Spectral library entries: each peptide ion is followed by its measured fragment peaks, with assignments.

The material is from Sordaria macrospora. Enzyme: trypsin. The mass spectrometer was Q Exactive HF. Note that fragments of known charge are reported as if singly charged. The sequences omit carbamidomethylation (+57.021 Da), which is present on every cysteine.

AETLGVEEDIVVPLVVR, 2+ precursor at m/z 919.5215
129.1025 (I=7.3) [GV-28 internal] 136.0759 (I=7.9)
147.1131 (I=3.2) 155.0819 (I=3.2)
157.0975 (I=3.6) [GV internal] 169.1344 (I=3.3) [VP-28 internal]
171.1132 (I=3.3) [LG internal] 173.0928 (I=9.0) [a2]
175.1192 (I=17.5) [y1] 187.1448 (I=11.5) [TL-28 internal]
197.1290 (I=3.7) [VP internal] 199.1448 (I=5.8) [VV internal]
201.0874 (I=26.9) [b2] 201.1233 (I=3.6) [VE-28 internal]
211.1443 (I=3.5) [PL internal] 213.0882 (I=5.3)
215.1392 (I=10.0) [TL internal] 229.1190 (I=3.4) [VE internal]
258.1106 (I=5.3) 259.0936 (I=3.8) [EE internal]
267.1497 (I=11.5) 272.1607 (I=10.3) [TLG internal]
274.1876 (I=8.4) [y2] 284.1247 (I=38.4) [b3-18]
286.1400 (I=3.9) [GVE internal] 295.1454 (I=5.3)
302.1353 (I=37.4) [b3] 305.1808 (I=3.9)
310.2121 (I=4.7) [VPL internal] 343.2374 (I=5.3)
353.2188 (I=3.5) 356.1800 (I=4.4)
359.1576 (I=3.4) 369.2144 (I=4.4)
371.2297 (I=3.3) [TLGV internal] 373.2585 (I=5.1) [y3]
374.1192 (I=3.1) [EED internal] 383.1938 (I=4.3)
397.2074 (I=7.6) [b4-18] 415.2199 (I=3.4) [b4]
424.2547 (I=3.4) 454.2264 (I=7.1) [b5-18]
472.2407 (I=7.7) [b5] 482.2643 (I=5.1)
491.2621 (I=5.8) 526.2877 (I=3.5)
543.3134 (I=5.5) [a6] 553.2999 (I=15.5) [b6-18]
566.3633 (I=5.2) [y5-17] 571.3088 (I=5.4) [b6]
583.3936 (I=100.0) [y5] 643.2935 (I=3.9)
654.3260 (I=4.4) 682.3419 (I=3.2) [b7-18]
682.4616 (I=39.1) [y6] 781.5315 (I=45.1) [y7]
894.6147 (I=28.8) [y8] 953.4762 (I=5.4)
1009.6428 (I=27.9) [y9] 1138.6906 (I=24.6) [y10]
1249.7073 (I=3.2) [y11-18] 1267.7280 (I=56.7) [y11]
1366.7979 (I=5.2) [y12] 1423.8202 (I=25.5) [y13]
P(correct): 99%